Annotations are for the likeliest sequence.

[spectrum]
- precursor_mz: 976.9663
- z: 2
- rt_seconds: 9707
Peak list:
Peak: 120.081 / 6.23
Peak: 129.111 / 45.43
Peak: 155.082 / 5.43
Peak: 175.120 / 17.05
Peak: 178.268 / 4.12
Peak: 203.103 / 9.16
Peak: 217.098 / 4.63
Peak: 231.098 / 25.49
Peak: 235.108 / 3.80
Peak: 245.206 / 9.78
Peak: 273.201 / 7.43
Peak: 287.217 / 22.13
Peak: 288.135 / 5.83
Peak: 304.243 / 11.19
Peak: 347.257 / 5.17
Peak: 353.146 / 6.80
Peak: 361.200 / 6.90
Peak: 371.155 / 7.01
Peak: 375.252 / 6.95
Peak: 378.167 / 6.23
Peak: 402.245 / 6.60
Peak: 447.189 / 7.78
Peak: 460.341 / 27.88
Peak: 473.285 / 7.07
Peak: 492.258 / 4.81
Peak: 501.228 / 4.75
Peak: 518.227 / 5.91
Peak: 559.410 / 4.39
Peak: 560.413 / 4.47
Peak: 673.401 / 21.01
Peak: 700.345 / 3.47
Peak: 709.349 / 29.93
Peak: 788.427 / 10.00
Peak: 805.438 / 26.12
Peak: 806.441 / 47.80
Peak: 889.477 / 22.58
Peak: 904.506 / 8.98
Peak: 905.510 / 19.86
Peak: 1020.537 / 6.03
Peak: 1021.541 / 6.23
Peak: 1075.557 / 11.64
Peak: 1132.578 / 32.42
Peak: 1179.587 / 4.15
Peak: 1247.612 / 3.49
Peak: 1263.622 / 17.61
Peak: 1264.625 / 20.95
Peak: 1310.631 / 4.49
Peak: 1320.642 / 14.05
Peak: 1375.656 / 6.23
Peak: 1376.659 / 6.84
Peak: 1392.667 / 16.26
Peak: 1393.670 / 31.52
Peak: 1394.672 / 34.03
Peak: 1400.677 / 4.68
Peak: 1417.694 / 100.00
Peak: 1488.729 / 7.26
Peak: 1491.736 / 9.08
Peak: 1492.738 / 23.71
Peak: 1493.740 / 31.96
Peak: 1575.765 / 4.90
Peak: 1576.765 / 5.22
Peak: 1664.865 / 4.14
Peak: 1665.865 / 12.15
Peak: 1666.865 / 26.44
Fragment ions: imm(F) = 120.081; internal-PG = 155.082; y(1) = 175.120; a(2) = 203.103; internal-FS-H2O = 217.098; b(2) = 231.098; internal-FS = 235.108; internal-WT = 288.135; b(3) = 378.167; y(3) = 402.245; b(4)-H2O = 447.189; y(4) = 473.285; b(5)-H2O = 518.227; y(6) = 673.401; y(13)-H2O++ = 700.345; y(13)++ = 709.349; y(7) = 788.427; y(8) = 889.477; y(9) = 1075.557; y(10) = 1132.578; y(11) = 1263.622; y(11) isotope = 1264.625; y(12) = 1320.642; y(13)-NH3 = 1400.677; y(13) = 1417.694; y(14) = 1488.729; y(15) = 1575.765; y(15) isotope = 1576.765
Suggested sequence: TEFSAPGMGWTDSIANLR (prob. 0.99)
Precursor mass error: +4.2 ppm
Matched intensity: 45%
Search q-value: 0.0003
From protein: Probable oxidoreductase protein (RHE_PB00146, Q2K271)
Protein positions: 311-328
Observed mass: 1951.918 Da
Order taken from the database: T1-E2, S13-I14, N16-L17

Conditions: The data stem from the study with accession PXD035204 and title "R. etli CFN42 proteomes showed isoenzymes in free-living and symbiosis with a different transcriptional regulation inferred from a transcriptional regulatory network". Sample from Rhizobium etli CFN 42. The sample: strain: CFN42; material: free-living cells; setting: free-living culture; time: 6 h growth; medium: minimal medium with ammonium chloride and succinate. Enzyme: trypsin. Instrument: LTQ (fragmentation by HCD).